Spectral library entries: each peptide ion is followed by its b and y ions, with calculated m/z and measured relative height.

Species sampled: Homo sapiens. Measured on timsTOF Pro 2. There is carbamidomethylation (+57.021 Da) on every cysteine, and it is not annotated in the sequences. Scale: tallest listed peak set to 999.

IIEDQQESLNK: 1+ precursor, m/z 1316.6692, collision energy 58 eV
461.272	291	y4
471.245	126	b4
590.314	354	y5
599.304	379	b5
727.362	341	b6
846.432	316	y7
1056.521	999	b9
1170.564	696	b10

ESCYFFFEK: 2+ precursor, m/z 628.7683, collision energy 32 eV
276.155	559	y2
423.224	999	y3
570.292	697	y4
687.244	440	b5
717.361	559	y5
880.424	192	y6
1040.455	394	y7

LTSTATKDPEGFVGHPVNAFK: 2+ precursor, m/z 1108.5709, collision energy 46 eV
479.261	106	y4
675.382	97	y6
818.425	203	b8
968.531	239	y9
1044.521	999	b10
1398.716	203	y13

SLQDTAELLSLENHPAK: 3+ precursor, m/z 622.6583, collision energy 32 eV
201.123	522	b2
218.150	592	y2
315.203	159	y3
329.182	159	b3
444.209	64	b4
448.235	165	y8^2
452.262	64	y4
504.777	999	y9^2
545.257	70	b5
561.319	159	y10^2
566.305	623	y5
616.294	318	b6
661.359	165	y12^2
695.347	223	y6
745.336	83	b7
769.396	242	y14^2
808.431	267	y7
824.912	535	b15^2
833.426	64	y15^2
858.420	204	b8
895.463	528	y8
1008.547	64	y9
1121.631	331	y10
1250.674	127	y11
1321.711	331	y12

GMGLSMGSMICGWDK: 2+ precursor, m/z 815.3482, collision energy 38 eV
246.091	54	b3
262.140	271	y2
359.175	244	b4
446.207	364	b5
448.219	206	y3
505.241	456	y4
577.247	54	b6
634.269	54	b7
665.271	901	y5
721.301	109	b8
778.355	179	y6
909.396	326	y7
996.428	71	y8
1053.449	999	y9
1125.456	233	b11
1182.477	304	b12
1184.490	299	y10
1271.522	565	y11
1368.557	125	b13
1384.606	60	y12
1441.627	168	y13

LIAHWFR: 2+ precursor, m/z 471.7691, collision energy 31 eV
322.187	999	y2
508.267	447	y3
645.326	686	y4
716.363	775	y5
829.447	477	y6

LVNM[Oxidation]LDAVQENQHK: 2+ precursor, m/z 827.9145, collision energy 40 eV
284.172	259	y2
327.203	705	b3
412.230	205	y3
474.238	999	b4
526.273	89	y4
587.322	98	b5
655.316	446	y5
702.349	98	b6
783.374	490	y6
872.455	107	b8
882.443	455	y7
953.480	553	y8
1000.513	535	b9
1068.507	214	y9
1181.591	196	y10
1328.626	98	y11
1442.669	89	y12

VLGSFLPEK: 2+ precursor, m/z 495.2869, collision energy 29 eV
373.208	999	y3
486.292	72	y4
633.361	329	y5
777.414	171	y7
890.498	210	y8

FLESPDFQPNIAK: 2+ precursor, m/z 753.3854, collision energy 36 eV
218.150	135	y2
261.160	822	b2
390.202	114	b3
445.277	427	y4
477.234	427	b4
542.330	916	y5
574.287	645	b5
670.388	395	y6
689.314	406	b6
817.457	250	y7
932.484	135	y8
964.441	260	b8
1029.536	999	y9
1116.568	635	y10
1245.611	416	y11
1358.695	104	y12